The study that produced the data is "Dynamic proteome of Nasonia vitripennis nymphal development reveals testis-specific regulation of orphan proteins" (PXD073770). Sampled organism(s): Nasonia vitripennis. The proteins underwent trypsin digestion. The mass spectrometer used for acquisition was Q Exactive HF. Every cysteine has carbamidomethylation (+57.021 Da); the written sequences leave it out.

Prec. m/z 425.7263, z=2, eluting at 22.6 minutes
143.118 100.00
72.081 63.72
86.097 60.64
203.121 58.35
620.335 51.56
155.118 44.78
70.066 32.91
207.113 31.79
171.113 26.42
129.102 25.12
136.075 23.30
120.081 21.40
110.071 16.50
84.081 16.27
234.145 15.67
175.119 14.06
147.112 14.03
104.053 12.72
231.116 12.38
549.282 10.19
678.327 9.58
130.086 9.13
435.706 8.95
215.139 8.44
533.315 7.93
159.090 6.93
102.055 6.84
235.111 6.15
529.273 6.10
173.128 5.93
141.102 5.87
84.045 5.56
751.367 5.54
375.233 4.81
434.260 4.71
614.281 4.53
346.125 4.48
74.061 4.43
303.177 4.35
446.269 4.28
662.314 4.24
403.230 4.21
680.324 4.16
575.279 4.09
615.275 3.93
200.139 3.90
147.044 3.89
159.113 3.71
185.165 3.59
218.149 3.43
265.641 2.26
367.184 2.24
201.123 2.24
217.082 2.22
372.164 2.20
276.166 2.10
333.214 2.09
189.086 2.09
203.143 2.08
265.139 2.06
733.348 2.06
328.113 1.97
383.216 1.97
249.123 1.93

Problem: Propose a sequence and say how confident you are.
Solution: VMSSALSR [95%]

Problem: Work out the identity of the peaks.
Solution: 175.12 -> y1 | 375.23 -> y3 | 446.27 -> y4 | 620.34 -> y6 | 751.37 -> y7 | 231.12 -> b2 | 367.18 -> y7-H2O²⁺ | 203.12 -> a2 | 72.08 -> immonium V | 86.10 -> immonium L/I | 104.05 -> immonium M

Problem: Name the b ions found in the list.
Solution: b2.

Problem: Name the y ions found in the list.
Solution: y1, y3, y4, y6 and y7.

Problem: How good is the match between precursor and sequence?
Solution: Error in ppm: +0.2 (calculated m/z 425.7262).

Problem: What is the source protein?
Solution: Vitellogenin domain-containing protein (A0A7M7G7H4), residues 678 to 685; the same sequence is also encoded elsewhere (other genes: 1).